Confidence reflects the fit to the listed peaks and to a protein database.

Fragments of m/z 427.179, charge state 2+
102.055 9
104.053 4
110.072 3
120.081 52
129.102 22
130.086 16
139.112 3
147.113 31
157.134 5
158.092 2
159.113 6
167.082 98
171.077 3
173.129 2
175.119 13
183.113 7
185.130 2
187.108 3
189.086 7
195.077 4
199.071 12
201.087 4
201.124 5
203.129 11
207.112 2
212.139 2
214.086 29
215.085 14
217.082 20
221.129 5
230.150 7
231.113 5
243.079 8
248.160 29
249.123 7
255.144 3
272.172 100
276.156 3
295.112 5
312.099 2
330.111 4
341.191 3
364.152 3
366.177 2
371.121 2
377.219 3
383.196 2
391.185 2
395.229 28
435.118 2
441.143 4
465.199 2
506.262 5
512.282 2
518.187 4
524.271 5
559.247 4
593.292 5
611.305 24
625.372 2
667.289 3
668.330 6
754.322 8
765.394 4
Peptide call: FM[+15.9949]GDDPR
Match probability: 85%
Chemical formula: C35H52N10O13S | Theoretical neutral mass: 852.3436 Da | Intensity explained: 28% | Cleavages seen: 3 of 6 | Source protein: Succinate dehydrogenase flavoprotein subunit (sdhA, P08065) | Location: 335-341 | Protein's organism: Bacillus subtilis | Measured neutral mass: 852.343 Da | Stretches of unproven order: F1-M2, G3-D5
Labelled peaks: 104.053 -> Imm-M, 120.081 -> Imm-F, 158.092 -> y(1)-NH3, 175.119 -> y(1), 231.113 -> b(2)-CH4SO, 255.144 -> y(2)-NH3, 272.172 -> y(2), 295.112 -> b(2), 435.118 -> int. M[+15.9949]GDD, 518.187 -> b(5)-CH4SO, 559.247 -> y(5)

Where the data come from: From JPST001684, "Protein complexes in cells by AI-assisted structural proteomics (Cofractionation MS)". Species: Bacillus subtilis subsp. subtilis str. 168. Recorded for this sample: strain: 168. Proteolytic enzyme: trypsin. Acquisition instrument: Q Exactive.